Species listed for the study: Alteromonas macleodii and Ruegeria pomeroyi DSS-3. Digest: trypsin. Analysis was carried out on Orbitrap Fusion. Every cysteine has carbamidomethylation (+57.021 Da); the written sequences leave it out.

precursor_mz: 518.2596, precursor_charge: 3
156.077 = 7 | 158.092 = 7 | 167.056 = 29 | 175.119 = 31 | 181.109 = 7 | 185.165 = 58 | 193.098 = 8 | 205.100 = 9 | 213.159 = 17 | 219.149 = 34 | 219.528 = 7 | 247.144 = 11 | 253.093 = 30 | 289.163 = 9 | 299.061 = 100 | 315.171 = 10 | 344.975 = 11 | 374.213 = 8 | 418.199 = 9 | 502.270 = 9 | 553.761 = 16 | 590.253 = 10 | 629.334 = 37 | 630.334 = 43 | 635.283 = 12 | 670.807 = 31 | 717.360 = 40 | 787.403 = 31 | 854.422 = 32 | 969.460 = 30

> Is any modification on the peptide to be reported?
No.

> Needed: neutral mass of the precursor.
Neutral mass: 1551.757 Da; formula: (m/z − 1.00728) × 3.

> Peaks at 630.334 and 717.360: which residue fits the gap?
The peaks are 87.026 apart, matching serine (S) with residue mass 87.032.

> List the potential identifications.
VLAYHDHSGAGAQAR (prob. 99%)

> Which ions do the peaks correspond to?
- 175.12: y1 +R
- 374.21: y3 +QA
- 502.27: y5 +GA
- 630.33: y7 +GA
- 717.36: y8 +S
- 854.42: y9 +H
- 969.46: y10 +D
- 553.76: y11^2 +H
- 635.28: y12^2 +Y
- 670.81: y13^2 +A
- 213.16: b2 +VL
- 158.09: y1-NH3
- 185.17: a2
- 253.09: int HD